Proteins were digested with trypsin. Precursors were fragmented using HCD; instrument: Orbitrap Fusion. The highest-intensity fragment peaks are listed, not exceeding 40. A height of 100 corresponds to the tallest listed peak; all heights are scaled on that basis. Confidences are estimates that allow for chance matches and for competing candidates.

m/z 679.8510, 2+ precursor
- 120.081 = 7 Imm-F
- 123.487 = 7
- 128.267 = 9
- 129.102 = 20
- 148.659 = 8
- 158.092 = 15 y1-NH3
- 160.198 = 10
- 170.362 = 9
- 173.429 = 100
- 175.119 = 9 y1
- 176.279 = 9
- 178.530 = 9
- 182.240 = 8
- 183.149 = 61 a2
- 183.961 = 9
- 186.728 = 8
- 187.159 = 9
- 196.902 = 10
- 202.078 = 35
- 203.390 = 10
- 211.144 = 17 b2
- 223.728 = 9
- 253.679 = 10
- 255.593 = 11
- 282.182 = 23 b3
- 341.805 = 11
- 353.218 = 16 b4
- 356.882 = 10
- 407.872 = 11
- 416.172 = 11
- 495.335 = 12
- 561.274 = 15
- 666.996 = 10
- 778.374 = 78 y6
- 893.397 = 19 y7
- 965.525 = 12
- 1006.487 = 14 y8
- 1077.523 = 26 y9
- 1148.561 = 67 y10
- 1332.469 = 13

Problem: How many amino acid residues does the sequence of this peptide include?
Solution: 12 residues.

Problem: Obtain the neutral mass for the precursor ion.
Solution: 1357.687 Da, calculated as (m/z − 1.00728) × 2.

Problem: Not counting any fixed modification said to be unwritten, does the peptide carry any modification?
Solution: No modifications to list.

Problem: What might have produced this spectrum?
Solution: PIAALDPTEFER, very strong, 99%

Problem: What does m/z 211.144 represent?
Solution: It is b2 at m/z 211.144: the first 2 residues (PI), charge 1+.